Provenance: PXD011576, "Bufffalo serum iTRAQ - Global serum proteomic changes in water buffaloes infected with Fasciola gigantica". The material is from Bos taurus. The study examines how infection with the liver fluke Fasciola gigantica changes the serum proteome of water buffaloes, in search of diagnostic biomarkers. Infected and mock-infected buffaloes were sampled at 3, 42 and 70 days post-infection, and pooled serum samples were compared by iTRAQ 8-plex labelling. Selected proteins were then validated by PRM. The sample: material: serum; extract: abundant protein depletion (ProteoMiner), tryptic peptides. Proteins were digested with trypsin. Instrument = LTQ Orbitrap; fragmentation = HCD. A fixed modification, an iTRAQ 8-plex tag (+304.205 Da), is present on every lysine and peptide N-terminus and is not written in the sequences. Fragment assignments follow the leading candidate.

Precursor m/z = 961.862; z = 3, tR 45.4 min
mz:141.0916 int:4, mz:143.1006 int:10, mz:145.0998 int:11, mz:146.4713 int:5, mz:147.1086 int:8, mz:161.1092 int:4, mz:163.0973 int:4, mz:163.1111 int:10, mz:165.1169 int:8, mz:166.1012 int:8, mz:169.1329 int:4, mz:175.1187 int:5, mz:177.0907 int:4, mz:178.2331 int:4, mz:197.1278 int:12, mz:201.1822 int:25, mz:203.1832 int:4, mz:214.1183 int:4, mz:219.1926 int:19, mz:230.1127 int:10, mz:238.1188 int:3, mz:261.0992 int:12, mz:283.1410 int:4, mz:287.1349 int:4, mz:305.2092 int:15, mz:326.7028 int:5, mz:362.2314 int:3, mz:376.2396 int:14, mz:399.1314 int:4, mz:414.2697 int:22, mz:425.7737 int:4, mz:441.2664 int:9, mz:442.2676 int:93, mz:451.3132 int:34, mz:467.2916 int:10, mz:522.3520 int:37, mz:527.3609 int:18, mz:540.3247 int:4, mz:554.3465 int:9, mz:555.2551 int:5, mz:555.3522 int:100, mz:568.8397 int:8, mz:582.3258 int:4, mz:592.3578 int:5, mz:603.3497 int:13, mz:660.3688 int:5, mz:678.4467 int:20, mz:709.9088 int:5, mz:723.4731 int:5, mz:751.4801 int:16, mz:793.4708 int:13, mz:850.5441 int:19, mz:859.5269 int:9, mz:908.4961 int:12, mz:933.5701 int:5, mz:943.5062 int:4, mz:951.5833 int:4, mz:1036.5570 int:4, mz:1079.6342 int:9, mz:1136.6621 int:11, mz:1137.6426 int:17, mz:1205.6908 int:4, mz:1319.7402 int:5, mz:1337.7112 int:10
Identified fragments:
- y1 +K, 451.3132
- y2 +A, 522.3520
- y4 +GV, 678.4467
- y5 +D, 793.4708
- y6 +D, 908.4961
- y7 +Q, 1036.5570
- y10 +SLT, 1337.7112
- b1 +H, 442.2676
- b2 +I, 555.3522
- b3++ +P, 326.7028
- b4 +V, 751.4801
- b4++, 376.2396
- b5 +V, 850.5441
- b5++, 425.7737
- b6 +T, 951.5833
- b7 +Q, 1079.6342
- b7++, 540.3247
- b8 +G, 1136.6621
- b8++, 568.8397
- b9 +S(-18.01), 1205.6908
- b9++, 603.3497
- b10 +N, 1319.7402
- b10++, 660.3688
- b11++ +V, 709.9088
- b6-H2O, 933.5701
- b6-H2O++, 467.2916
- a1, 414.2697
- a2, 527.3609
- a4, 723.4731
- int. PV-CO, 169.1329
- int. PV, 197.1278
- int. NV, 214.1183
- int. TQ, 230.1127
- int. S(-18.01)NV, 283.1410
- int. TQG, 287.1349
- tag ion, 305.2092
Proposed peptide: HIPVVTQGS(-18.01)NVQSLTQDDGVAK
Estimated confidence: 90%
Modified residues: dehydration on S9
Molecular formula: C111[13C]14H207N35[15N]2O40
Bonds covered: 18 of 21
Protein match: Complement C3 (C3, Q2UVX4)
Position in protein: 385-406
Measured neutral mass: 2882.564 Da
Order taken from the database: S13-T15, G19-V20